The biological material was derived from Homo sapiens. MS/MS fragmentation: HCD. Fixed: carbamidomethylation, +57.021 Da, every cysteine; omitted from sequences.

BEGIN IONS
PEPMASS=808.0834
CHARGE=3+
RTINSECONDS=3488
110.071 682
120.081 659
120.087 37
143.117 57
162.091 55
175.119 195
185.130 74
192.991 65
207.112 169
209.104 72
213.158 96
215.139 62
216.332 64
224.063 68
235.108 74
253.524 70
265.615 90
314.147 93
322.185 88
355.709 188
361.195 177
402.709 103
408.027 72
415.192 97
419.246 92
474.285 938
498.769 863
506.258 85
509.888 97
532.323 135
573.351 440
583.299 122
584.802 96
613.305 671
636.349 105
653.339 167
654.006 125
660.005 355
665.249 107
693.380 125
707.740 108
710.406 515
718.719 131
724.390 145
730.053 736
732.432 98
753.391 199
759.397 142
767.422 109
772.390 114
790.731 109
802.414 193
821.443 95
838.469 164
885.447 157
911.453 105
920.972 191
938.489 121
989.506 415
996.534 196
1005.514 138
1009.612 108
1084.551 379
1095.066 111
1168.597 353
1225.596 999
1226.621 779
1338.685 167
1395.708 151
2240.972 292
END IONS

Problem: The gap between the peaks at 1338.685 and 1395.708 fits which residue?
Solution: The residue matching the gap of 57.023 is glycine (G), residue mass 57.021.

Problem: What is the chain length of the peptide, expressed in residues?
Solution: Number of residues: 22.

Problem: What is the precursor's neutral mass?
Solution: Multiplying (m/z − 1.00728) by 3 gives a neutral mass of 2421.228 Da.

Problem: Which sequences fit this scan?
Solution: FSPLHALNFGIGGDGTQHVLWR - 0.99

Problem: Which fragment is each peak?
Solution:
110.07 imm(H)
120.08 imm(F)
175.12 y1
185.13 internal-AL
207.11 a2
209.10 internal-HA
213.16 internal-VL
235.11 b2
314.15 b3-H2O
322.19 internal-LHA
355.71 y5++
361.20 y2
474.29 y3
498.77 y8++
532.32 internal-PLHAL
573.35 y4
584.80 y10++
613.31 y11++
653.34 b6
693.38 y5-NH3
710.41 y5
730.05 y20+++
802.41 p-NH3+++
821.44 y6-NH3
838.47 y6
885.45 y16++
920.97 y17++
989.51 y18++
996.53 y8
1084.55 b10
1168.60 y10
1225.60 y11
1338.69 y12
1395.71 y13